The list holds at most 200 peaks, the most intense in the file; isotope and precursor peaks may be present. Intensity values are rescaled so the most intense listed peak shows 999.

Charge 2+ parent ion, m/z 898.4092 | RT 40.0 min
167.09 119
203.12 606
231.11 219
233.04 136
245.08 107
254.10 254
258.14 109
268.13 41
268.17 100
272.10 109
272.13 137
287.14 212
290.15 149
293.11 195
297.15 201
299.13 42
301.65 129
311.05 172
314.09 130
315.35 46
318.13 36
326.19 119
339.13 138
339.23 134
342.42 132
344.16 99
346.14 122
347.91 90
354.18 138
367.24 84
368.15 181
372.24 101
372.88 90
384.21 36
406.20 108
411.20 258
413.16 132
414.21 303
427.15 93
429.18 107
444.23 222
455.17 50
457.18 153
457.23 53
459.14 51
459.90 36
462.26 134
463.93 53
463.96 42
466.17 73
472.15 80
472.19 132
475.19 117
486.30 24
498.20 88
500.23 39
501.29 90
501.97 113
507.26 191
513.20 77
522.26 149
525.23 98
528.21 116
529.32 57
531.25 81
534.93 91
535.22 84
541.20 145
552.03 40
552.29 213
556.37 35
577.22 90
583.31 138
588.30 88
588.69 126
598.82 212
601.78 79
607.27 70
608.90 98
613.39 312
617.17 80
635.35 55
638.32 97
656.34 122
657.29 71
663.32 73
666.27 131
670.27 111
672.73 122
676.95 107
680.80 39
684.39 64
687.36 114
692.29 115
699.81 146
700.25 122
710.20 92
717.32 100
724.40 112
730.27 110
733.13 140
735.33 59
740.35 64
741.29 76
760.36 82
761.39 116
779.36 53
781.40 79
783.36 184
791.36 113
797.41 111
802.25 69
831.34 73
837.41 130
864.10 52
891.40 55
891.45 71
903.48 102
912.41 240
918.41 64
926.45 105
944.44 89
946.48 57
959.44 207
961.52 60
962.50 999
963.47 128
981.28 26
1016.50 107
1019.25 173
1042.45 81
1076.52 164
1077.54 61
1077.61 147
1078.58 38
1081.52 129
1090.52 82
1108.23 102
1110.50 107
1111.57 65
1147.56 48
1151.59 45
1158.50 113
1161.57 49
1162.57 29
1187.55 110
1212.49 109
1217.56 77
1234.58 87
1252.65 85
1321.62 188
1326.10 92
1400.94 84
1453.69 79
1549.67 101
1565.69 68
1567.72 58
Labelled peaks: 552.29 -> y4, 962.50 -> y8, 1076.52 -> y9 +N, 1147.56 -> y10 +A, 1234.58 -> y11 +S, 1321.62 -> y12 +S, 1565.69 -> y14 +DE, 783.36 -> y14++, 231.11 -> b2 +MV, 346.14 -> b3 +D, 475.19 -> b4 +E, 258.14 -> y2-H2O, 663.32 -> y5-NH3, 1217.56 -> y11-NH3, 717.32 -> y13-NH3++, 457.18 -> b4-H2O, 203.12 -> a2, 411.20 -> internal-PGQQ
Peptide candidates: {"MVDESSANPGQQLYEK": "90%"}
Modifications: none | Chemical formula: C75H118N20O29S | Precursor error: -3.1 ppm | Share of listed intensity explained: 21% | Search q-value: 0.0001 | Protein's organism: Rattus norvegicus | Measured neutral mass: 1794.804 Da | Residues whose order the peaks leave open: M1-V2, P9-Q12, L13-K16

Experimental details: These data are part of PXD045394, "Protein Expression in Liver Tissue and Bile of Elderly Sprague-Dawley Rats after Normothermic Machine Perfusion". Species: Rattus norvegicus. Sample details: strain: Sprague-Dawley; material: liver tissue. enzyme=trypsin. Spectrometer: impact II.